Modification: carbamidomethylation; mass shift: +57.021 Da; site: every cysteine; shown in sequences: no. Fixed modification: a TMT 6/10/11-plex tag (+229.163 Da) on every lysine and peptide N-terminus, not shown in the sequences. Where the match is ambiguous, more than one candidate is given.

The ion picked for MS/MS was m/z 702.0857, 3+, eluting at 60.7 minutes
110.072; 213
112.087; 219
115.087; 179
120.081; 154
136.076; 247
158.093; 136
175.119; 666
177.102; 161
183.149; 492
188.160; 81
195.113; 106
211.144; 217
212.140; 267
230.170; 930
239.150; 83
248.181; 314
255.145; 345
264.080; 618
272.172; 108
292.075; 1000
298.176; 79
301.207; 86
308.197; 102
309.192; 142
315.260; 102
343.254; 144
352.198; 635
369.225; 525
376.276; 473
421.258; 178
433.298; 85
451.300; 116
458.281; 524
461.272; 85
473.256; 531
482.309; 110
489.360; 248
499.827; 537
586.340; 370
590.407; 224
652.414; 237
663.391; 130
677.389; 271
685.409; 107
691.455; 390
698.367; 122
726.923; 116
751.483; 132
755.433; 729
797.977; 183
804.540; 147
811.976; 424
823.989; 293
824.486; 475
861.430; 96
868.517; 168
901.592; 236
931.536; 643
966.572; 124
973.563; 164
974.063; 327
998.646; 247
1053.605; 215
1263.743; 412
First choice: LDQVRPISSQVGLLPPR, 99%
Elemental formula: C91[13C]4H163N26[15N]O26 | Calculated mass: 2103.2367 Da | Bonds covered: 14 of 16 | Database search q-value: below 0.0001 | Observed mass: 2103.235 Da
Identified fragments:
110.072; 213 [none]
112.087; 219 [R-NH3 immonium]
115.087; 179 [none]
120.081; 154 [none]
136.076; 247 [none]
158.093; 136 [y1-NH3]
175.119; 666 [y1]
177.102; 161 [none]
183.149; 492 [int. PI-CO]
188.160; 81 [none]
195.113; 106 [int. PP]
211.144; 217 [int. PI]
212.140; 267 [none]
230.170; 930 [cleaved tag]
239.150; 83 [none]
248.181; 314 [none]
255.145; 345 [y2-NH3]
264.080; 618 [none]
272.172; 108 [y2]
292.075; 1000 [none]
298.176; 79 [int. PIS]
301.207; 86 [none]
308.197; 102 [int. LPP]
309.192; 142 [none]
315.260; 102 [a1]
343.254; 144 [b1]
352.198; 635 [y3-NH3]
369.225; 525 [y3]
376.276; 473 [none]
421.258; 178 [b5²⁺]
433.298; 85 [none]
451.300; 116 [none]
458.281; 524 [b2]
461.272; 85 [b6-NH3²⁺]
473.256; 531 [none]
482.309; 110 [y4]
489.360; 248 [none]
499.827; 537 [none]
586.340; 370 [b3]
590.407; 224 [none]
652.414; 237 [y6]
663.391; 130 [none]
677.389; 271 [b10²⁺]
685.409; 107 [b4]
691.455; 390 [none]
698.367; 122 [none]
726.923; 116 [b11²⁺]
751.483; 132 [y7]
755.433; 729 [b12²⁺]
797.977; 183 [none]
804.540; 147 [none]
811.976; 424 [b13²⁺]
823.989; 293 [y15²⁺]
824.486; 475 [b5-NH3]
861.430; 96 [none]
868.517; 168 [b14²⁺]
901.592; 236 [none]
931.536; 643 [none]
966.572; 124 [y9]
973.563; 164 [none]
974.063; 327 [none]
998.646; 247 [none]
1053.605; 215 [y10]
1263.743; 412 [y12]

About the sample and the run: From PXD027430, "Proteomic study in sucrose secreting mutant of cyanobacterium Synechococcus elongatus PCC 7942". Sample species: Synechococcus elongatus PCC 7942 = FACHB-805. Experimental condition: strain: PCC 7942. The digestion used trypsin. Mass spectrometer used: Q Exactive HF.